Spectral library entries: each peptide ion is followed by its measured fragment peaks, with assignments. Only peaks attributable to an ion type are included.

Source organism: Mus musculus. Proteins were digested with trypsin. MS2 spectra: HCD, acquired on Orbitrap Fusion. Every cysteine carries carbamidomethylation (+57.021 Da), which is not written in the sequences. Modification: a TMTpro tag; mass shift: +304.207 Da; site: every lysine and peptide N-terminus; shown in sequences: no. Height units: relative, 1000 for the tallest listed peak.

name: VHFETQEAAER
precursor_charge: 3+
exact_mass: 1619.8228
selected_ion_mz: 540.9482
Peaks
101.071 (36) immonium Q,
102.055 (61) immonium E,
110.071 (896) immonium H,
120.081 (699) immonium F,
158.092 (61) y1-NH3,
175.119 (366) y1,
230.114 (103) int(TQ),
257.141 (61) int(HF-CO),
271.175 (854) b2++,
285.134 (59) int(HF),
305.216 (186) tag ion,
344.711 (134) b3++,
376.289 (300) a1,
404.284 (1000) b1,
409.231 (213) b4++,
446.237 (287) y4,
450.751 (154) b5-H2O++,
513.348 (113) a2,
575.280 (276) y5,
609.279 (105) y10++,
686.309 (124) y6-NH3,
688.412 (71) b3,
703.338 (333) y6,
804.386 (483) y7,
915.419 (146) y8-H2O,
933.431 (344) y8,
1080.500 (161) y9
Est. probability: 99%

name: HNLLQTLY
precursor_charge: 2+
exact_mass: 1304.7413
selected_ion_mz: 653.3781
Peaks
101.071 (192) immonium Q,
110.072 (84) immonium H,
136.076 (156) immonium Y,
182.082 (103) y1,
295.166 (135) y2,
305.216 (206) tag ion,
325.188 (221) int(LQT-H2O),
343.198 (74) int(LQT),
391.747 (662) b4++,
414.281 (85) a1,
442.275 (560) b1,
455.777 (460) b5++,
497.296 (693) b6-H2O++,
528.324 (91) a2,
556.319 (748) b2,
641.407 (234) a3,
669.403 (1000) b3,
754.492 (132) a4,
782.487 (912) b4,
910.545 (143) b5,
993.583 (73) b6-H2O
Est. probability: 99%